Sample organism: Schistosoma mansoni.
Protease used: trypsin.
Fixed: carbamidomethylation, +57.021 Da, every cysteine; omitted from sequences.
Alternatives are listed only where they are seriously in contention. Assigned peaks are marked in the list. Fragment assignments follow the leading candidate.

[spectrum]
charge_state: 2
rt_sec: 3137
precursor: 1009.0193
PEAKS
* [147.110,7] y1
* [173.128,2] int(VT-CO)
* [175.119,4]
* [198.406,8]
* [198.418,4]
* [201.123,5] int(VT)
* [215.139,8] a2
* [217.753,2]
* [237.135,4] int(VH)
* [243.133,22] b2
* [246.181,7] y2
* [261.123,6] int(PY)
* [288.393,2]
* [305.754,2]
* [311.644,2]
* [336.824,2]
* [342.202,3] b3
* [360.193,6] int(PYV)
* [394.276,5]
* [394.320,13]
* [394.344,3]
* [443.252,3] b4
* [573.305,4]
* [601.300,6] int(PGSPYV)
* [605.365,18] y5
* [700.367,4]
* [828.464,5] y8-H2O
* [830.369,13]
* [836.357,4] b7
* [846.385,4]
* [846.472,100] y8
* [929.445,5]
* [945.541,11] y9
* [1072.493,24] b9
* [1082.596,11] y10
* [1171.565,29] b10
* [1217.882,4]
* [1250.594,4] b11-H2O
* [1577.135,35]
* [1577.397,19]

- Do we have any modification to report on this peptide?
  No, nothing to report.

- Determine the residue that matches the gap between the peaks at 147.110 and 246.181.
  The separation is 99.071, consistent with valine (V) at residue mass 99.068.

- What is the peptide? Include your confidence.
  IEVTYDDVHVPGSPYVVK
Chance of being right: 99%
Runners-up: none in contention